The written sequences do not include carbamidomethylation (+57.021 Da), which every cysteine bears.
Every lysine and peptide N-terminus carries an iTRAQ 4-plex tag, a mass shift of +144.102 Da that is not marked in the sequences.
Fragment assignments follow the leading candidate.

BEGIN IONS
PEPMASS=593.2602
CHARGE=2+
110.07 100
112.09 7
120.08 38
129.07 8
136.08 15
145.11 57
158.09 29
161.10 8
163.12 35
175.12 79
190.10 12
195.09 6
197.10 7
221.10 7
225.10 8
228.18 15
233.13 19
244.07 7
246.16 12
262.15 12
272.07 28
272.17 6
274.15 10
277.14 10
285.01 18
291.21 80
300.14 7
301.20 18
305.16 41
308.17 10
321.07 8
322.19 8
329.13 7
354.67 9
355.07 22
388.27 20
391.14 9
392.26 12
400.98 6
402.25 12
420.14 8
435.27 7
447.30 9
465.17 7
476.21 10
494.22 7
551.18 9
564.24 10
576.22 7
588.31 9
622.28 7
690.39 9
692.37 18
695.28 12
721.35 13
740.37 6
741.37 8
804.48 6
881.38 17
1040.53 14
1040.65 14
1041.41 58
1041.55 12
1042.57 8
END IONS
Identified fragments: y1 +R at 175.12; y5 at 622.28; y6 +V at 721.35; y7 +C at 881.38; b2 +CC at 465.17; b3 +V at 564.24; b4 +M at 695.28; y1-17 at 158.09; a1 at 277.14; imm. R-17 at 112.09; tag ion at 145.11
Likeliest peptide: CCVMMQGR
Assignment confidence: high
Modified residues: only the fixed ones | Theoretical neutral mass: 1184.5045 Da | Mass error: +1.2 ppm | Precursor neutral mass: 1184.506 Da | Order not fixed by the main ion series: M5-G7

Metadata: The sample analysed here came from Mus musculus. Sample conditions: material: sperm; itraq mix: Cmtm4 knockout and wild type. Peptides were generated by digestion with trypsin. The instrument in this experiment was Q Exactive.